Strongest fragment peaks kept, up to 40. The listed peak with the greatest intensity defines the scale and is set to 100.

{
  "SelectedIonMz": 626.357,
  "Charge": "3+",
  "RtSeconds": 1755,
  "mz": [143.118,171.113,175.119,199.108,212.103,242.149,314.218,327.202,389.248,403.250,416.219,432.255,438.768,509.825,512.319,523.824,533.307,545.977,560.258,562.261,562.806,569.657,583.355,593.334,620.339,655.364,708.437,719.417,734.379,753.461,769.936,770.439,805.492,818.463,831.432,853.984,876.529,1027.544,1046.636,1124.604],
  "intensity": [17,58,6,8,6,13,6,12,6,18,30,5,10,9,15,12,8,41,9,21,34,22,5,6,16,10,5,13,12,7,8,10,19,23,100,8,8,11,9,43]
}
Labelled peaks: 175.119: y1 +R; 432.255: y4 +VSA; 533.307: y5 +T; 620.339: y6 +S; 734.379: y7 +N; 831.432: y8 +P; 416.219: y8^2; 1027.544: y10 +PV; 1124.604: y11 +P; 562.806: y11^2; 655.364: y13^2 +GK; 719.417: y14^2 +K; 769.936: y15^2 +T; 818.463: y16^2 +P; 545.977: y16^3; 853.984: y17^2 +A; 569.657: y17^3; 593.334: y18^3 +A; 171.113: b2 +VA; 242.149: b3 +A; 753.461: b8; 1046.636: b11 +PPV; 523.824: b11^2; 143.118: a2; 199.108: internal PT; 212.103: internal PN; 314.218: internal KGK; 327.202: internal PTK; 512.319: internal PTKGK; 770.439: y15^2+i
Likeliest peptide: VAAPTKGKPPVPNSTVSAR
Confidence in the match: near certain
Next best: none
Elemental formula: C82H141N25O25 | Monoisotopic mass: 1876.0530 Da | Share of listed intensity explained: 84% | Cleavages seen: 14 of 18 | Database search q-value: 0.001 | Measured neutral mass: 1876.049 Da

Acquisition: Biological source: Mus musculus. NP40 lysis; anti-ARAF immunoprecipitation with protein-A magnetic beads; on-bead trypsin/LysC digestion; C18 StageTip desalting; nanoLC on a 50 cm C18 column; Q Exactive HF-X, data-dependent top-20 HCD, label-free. The sample: strain: NRAS-mutated mouse melanoma cells; material: cultured melanoma cells; medium: HAM F-12 with 10% fetal bovine serum; extract: anti-ARAF immunoprecipitation, on-bead tryptic digest. Proteolysis was carried out with trypsin. The mass spectrometer used was Q Exactive HF-X, with HCD as the fragmentation method.